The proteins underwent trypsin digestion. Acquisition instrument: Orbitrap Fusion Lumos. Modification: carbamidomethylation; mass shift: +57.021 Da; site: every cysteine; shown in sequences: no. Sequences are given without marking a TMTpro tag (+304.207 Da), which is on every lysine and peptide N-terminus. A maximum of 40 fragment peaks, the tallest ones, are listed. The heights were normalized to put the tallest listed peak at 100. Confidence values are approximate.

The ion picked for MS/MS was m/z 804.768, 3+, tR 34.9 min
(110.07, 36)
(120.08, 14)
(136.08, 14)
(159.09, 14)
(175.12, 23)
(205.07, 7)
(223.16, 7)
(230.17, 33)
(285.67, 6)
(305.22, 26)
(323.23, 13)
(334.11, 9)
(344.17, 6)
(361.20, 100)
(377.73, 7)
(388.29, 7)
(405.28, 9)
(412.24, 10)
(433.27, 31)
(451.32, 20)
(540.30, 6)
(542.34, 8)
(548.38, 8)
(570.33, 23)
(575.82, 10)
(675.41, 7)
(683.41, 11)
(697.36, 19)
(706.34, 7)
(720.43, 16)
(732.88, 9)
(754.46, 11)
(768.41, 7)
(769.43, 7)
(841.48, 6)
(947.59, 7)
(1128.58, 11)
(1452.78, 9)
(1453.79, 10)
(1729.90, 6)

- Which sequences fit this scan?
  QHLASIYEKEEDWR
Confidence in the match: 0.99

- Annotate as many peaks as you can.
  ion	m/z
imm. H	110.07
imm. Y	136.08
imm. W	159.09
y1	175.12
b2^2	285.67
whole tag	305.22
y2-NH3	344.17
y2	361.20
b4^2	377.73
a1	405.28
b5-H2O^2	412.24
b1	433.27
a2	542.34
b2	570.33
b3	683.41
b4	754.46
b5	841.48